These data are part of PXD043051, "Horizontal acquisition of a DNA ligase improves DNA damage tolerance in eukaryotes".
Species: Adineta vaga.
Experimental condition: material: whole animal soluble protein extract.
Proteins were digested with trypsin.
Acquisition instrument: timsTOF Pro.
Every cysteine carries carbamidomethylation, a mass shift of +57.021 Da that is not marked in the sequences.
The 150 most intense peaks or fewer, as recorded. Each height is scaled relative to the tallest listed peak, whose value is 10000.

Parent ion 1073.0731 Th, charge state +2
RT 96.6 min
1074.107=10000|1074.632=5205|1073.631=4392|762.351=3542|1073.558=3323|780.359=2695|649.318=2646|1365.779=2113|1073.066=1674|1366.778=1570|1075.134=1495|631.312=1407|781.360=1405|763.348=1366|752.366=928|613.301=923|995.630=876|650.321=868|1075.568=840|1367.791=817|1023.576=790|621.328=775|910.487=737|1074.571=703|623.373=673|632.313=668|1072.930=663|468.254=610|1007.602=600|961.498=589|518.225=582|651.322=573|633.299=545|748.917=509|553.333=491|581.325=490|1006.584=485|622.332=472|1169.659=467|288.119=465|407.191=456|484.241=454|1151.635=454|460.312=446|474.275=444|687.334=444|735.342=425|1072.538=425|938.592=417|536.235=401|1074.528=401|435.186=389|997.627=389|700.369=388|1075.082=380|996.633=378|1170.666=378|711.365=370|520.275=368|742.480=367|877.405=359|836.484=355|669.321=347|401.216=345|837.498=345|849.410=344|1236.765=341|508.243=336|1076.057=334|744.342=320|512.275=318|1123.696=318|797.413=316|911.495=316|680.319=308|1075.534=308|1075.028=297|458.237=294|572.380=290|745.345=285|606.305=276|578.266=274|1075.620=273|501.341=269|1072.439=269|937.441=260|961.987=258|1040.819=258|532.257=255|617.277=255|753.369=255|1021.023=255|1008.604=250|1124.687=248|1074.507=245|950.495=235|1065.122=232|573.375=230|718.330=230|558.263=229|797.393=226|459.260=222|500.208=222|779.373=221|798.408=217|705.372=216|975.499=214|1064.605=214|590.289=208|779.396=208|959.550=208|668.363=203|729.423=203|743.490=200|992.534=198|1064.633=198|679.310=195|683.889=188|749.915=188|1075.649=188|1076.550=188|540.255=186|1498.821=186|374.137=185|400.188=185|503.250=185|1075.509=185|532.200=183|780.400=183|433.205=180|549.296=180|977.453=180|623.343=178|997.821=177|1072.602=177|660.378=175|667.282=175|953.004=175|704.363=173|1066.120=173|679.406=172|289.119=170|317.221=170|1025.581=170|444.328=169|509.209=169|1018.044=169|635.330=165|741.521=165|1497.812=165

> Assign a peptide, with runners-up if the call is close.
1. TEGFTLMPVYGLNVYSILK | almost certain, 99%

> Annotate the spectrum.
460.31 y4, 623.37 y5 +Y, 836.48 y7 +NV, 1006.58 y9 +GL, 1169.66 y10 +Y, 1365.78 y12 +PV, 748.92 y13²⁺ +M, 288.12 b3 +TEG, 435.19 b4 +F, 536.24 b5 +T, 649.32 b6 +L, 780.36 b7 +M, 877.41 b8 +P, 1151.64 y10-H2O, 518.23 b5-H2O, 631.31 b6-H2O, 762.35 b7-H2O, 407.19 a4, 508.24 a5, 752.37 a7, 849.41 a8, 1073.07 p²⁺, 632.31 b6-H2O isotope, 650.32 b6 isotope, 651.32 b6 2nd isotope, 753.37 a7 isotope, 763.35 b7-H2O isotope, 781.36 b7 isotope, 1170.67 y10 isotope, 1366.78 y12 isotope, 1367.79 y12 2nd isotope